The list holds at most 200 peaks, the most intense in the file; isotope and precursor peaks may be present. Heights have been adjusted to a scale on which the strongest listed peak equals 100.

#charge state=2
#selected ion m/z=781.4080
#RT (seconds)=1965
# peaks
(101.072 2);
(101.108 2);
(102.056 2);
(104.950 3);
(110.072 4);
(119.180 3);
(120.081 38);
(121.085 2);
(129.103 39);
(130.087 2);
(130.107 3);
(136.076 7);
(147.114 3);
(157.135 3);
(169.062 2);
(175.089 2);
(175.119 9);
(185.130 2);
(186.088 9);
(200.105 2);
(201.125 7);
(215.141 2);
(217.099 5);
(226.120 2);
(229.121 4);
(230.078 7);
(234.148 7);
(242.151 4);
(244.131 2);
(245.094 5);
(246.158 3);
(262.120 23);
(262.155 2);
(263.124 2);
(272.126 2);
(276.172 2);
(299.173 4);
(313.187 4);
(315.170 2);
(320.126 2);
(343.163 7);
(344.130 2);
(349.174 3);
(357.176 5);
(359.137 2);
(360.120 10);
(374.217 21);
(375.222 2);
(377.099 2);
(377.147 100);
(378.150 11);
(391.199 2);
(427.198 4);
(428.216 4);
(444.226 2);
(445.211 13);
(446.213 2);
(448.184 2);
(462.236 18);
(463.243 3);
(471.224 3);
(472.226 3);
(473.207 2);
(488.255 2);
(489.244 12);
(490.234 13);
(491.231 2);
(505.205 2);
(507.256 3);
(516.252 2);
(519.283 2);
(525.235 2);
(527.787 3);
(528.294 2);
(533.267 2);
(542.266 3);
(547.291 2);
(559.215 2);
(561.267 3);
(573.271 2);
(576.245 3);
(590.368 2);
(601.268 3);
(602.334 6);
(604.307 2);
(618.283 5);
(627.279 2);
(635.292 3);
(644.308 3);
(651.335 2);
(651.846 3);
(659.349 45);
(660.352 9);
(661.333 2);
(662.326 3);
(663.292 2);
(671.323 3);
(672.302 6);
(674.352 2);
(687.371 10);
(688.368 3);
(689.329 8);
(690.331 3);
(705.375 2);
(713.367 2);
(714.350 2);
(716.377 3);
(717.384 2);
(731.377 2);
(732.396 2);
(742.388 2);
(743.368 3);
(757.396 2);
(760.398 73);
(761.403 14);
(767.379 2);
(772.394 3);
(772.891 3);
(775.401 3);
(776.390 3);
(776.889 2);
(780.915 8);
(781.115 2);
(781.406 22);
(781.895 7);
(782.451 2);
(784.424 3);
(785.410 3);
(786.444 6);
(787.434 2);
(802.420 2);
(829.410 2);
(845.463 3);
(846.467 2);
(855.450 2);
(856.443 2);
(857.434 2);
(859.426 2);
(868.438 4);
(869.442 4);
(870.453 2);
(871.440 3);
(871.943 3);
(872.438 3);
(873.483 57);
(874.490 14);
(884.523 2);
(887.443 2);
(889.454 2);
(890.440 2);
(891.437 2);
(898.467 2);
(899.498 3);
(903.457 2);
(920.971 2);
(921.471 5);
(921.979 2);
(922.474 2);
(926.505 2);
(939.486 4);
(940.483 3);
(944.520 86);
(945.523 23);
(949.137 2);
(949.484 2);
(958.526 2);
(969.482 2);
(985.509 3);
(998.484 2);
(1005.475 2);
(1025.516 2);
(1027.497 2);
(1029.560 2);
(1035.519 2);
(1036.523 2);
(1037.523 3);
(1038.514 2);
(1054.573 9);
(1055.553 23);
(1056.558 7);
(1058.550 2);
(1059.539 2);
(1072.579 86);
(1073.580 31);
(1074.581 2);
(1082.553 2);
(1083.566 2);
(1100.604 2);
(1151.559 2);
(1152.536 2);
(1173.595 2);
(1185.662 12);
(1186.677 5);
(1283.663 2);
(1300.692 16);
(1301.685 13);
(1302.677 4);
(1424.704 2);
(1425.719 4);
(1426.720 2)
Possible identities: {"FNDIQALTGLDQAR": 0.99}
PTMs: none | Theoretical neutral mass: 1560.7896 Da | Cleavages seen: 12 of 13 | Protein: Uncharacterized protein (DVU_1880, Q72AW0) | Protein's organism: Nitratidesulfovibrio vulgaris | Observed mass: 1560.801 Da
Ions assigned:
b3: 377.147
y9: 944.520
y10: 1072.579
y7: 760.398
y8: 873.483
y6: 659.349
imm. F: 120.081
y10 iso1: 1073.580
b2: 262.120
b10-H2O: 1055.553
y9 iso1: 945.523
parent++: 781.406
y3: 374.217
a4: 462.236
y12: 1300.692
y7 iso1: 761.403
y8 iso1: 874.490
y12 iso1: 1301.685
b4: 490.234
y11: 1185.662
y4: 489.244
b3 iso1: 378.150
b3-NH3: 360.120
y1: 175.119
y6 iso1: 660.352
y10-H2O: 1054.573
b6: 689.329
b10-H2O iso1: 1056.558
DI-CO internal: 201.125
NDI internal: 343.163
ND internal: 230.078
y5: 602.334
b6-NH3: 672.302
b2-NH3: 245.094
DIQ internal: 357.176
DI internal: 229.121
IQ internal: 242.151
IQA internal: 313.187
y12 iso2: 1302.677
DIQA internal: 428.216
parent-H2O++: 772.394
b4-H2O: 472.226
y2: 246.158
y10-H2O++: 527.787
NDIQ internal: 471.224
AL-CO internal: 157.135
parent-H2O++ iso1: 772.891
a4 iso1: 463.243
b6-H2O: 671.323
y7-NH3: 743.368
b6 iso1: 690.331
b5-NH3: 601.268
imm. Q: 101.072
y7-H2O: 742.388
b7: 802.420
b8: 903.457
QA internal: 200.105
y9-H2O: 926.505
AL internal: 185.130
y3 iso1: 375.222
y10 iso2: 1074.581
imm. F iso1: 121.085
LT internal: 215.141
b4-NH3: 473.207
b3-H2O: 359.137
y12-NH3: 1283.663
a6: 661.333
b2 iso1: 263.124

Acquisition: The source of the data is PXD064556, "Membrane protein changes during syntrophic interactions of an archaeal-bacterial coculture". The study's record names Nitratidesulfovibrio vulgaris str. Hildenborough and Methanococcus maripaludis S2. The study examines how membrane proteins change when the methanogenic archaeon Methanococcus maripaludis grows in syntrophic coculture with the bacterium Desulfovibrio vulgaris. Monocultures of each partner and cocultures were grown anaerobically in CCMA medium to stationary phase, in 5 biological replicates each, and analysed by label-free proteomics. Experimental condition: material: whole cells; medium: CCMA medium, anaerobic, 37 °C; time: stationary phase. Digested with trypsin. MS2 spectra: HCD, acquired on Orbitrap Exploris 480.